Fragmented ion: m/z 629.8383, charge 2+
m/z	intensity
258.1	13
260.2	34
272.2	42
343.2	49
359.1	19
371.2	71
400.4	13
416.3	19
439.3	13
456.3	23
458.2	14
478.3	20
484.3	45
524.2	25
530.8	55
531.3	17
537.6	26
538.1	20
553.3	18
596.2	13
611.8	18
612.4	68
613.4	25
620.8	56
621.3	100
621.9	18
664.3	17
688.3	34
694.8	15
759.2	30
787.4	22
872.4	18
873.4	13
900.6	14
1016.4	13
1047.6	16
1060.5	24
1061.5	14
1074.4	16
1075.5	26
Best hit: VVC(+57.02)IC(+57.02)NLKPR (0.99)
Formula: C53H95N17O14S2
Monoisotopic mass: 1257.6686 Da
Mass error: -5.2 ppm
Explained intensity: 23%
Bonds covered: 5 of 9
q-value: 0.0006
Taxon: Prymnesium parvum
Neutral mass: 1257.662 Da
Interpreted peaks: 272.2 = y2 | 359.1 = b3 | 400.4 = y3 | 530.8 = y8 2+ | 620.8 = precursor-H2O 2+ | 787.4 = y6 | 900.6 = y7 | 1060.5 = y8 | 1061.5 = y8 iso1

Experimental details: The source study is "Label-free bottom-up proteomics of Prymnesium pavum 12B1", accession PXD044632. The sample comes from Prymnesium parvum. Conditions of this sample: strain: 12B1; material: lyophilized cell pellet; extract: tryptic peptides (urea/SDS lysate). Digestion was done with trypsin. The spectra come from Orbitrap Fusion, and fragmentation was by CID. Low-resolution MS/MS; allow 0.5 m/z on fragment masses.